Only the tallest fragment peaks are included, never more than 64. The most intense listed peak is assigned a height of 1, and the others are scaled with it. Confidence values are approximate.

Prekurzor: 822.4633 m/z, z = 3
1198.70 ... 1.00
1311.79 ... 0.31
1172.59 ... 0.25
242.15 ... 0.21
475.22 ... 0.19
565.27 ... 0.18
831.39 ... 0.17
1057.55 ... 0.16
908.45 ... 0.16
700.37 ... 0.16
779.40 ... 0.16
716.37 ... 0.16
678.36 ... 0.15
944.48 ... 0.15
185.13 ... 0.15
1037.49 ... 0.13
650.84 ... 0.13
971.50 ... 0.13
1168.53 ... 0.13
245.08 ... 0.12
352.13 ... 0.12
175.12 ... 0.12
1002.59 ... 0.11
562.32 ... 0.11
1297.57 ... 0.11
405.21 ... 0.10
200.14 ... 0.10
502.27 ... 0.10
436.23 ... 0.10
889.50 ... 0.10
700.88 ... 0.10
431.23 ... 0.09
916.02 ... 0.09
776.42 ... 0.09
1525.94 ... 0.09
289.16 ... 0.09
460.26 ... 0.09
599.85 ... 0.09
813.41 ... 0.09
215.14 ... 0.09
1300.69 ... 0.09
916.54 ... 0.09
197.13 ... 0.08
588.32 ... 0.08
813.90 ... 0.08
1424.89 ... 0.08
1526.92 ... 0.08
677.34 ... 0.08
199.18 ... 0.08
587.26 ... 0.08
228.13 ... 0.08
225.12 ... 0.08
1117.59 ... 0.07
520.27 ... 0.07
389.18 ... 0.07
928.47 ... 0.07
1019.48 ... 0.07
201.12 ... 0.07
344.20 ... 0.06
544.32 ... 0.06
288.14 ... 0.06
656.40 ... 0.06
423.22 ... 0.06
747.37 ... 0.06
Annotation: {"562.32": "y5", "677.34": "y6 +D", "776.42": "y7 +V", "889.50": "y8 +L", "1002.59": "y9 +L", "1198.70": "y11 +PV", "599.85": "y11^2", "1311.79": "y12 +L", "656.40": "y12^2", "1424.89": "y13 +I", "1525.94": "y14 +T", "916.02": "y17^2 +ASF", "185.13": "b2 +AL", "405.21": "b4 +YG", "200.14": "y2-H2O", "201.12": "y2-NH3", "544.32": "y5-H2O", "288.14": "int(GMV)", "352.13": "int(YGM)"}
ID: ALYGMVASFTILPVLLVDKSEAK
Estimated probability: 0.99
Modified residues: none
Formula: C115H189N25O32S
Share of listed intensity explained: 36%
Bonds covered: 12 of 22
Protein match: CHK kinase-like domain-containing protein (100115890, A0A7M7QF70)
Protein positions: 358-380
Species: Nasonia vitripennis
Neutral mass: 2464.368 Da
Probably mixed in: LQPDPLFGSTLEMEETLENFR, 3+, precursor 822.73. Ions: y1 175.12, b2 242.15, y3 436.23, y4 565.27, y5 678.36, y6 779.40, y7 908.45, y8 1037.49, y9 1168.53, y10 1297.57

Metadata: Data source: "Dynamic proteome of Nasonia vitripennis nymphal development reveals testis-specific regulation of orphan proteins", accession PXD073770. The specimen is from Nasonia vitripennis. Proteolysis: trypsin. Recorded on Q Exactive HF.